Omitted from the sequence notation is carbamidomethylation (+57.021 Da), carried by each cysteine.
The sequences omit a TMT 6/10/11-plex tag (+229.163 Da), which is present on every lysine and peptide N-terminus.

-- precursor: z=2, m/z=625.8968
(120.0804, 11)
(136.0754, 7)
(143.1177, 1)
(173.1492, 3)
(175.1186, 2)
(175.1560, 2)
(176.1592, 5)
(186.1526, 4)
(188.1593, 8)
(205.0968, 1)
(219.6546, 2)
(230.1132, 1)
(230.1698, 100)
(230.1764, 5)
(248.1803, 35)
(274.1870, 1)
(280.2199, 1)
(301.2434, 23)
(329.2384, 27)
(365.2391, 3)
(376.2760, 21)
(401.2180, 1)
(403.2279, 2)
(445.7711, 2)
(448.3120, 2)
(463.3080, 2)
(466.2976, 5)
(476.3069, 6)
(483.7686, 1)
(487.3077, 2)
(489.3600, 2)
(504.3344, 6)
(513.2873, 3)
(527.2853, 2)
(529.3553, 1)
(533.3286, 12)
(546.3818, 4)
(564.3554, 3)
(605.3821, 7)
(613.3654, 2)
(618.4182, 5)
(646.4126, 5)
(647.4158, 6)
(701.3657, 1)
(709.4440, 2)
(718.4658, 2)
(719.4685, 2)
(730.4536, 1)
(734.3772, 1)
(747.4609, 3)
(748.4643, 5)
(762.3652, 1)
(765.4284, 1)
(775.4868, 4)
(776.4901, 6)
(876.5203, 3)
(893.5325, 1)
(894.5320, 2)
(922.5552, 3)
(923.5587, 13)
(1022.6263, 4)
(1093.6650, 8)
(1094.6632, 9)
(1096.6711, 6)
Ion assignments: y(1)+ = 376.2760 | y(2)+ = 504.3344 | y(3)+ = 605.3821 | y(4)+ = 718.4658 | y(5)+ = 775.4868 | y(6)+ = 922.5552 | b(1)+ = 329.2384 | b(2)+ = 476.3069 | b(3)+ = 533.3286 | b(4)+ = 646.4126 | b(5)+ = 747.4609 | y(2)-NH3+ = 487.3077 | a(1)+ = 301.2434 | a(2)+ = 448.3120 | a(4)+ = 618.4182 | a(5)+ = 719.4685 | F immonium = 120.0804 | tag ion = 230.1698
Likeliest peptide: VFGLTQK
ID confidence: 99%
Runners-up: none
Modified residues: only the fixed ones | Chemical formula: C53[13C]8H101N11[15N]2O14 | Mass error: -0.8 ppm | Backbone bonds with an ion: 6 of 6

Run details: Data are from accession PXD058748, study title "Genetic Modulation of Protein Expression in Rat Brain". The material is from Rattus norvegicus. Sample details: material: whole brain. Digestion was done with trypsin. For these measurements the instrument was Orbitrap Fusion and fragmentation was done by HCD.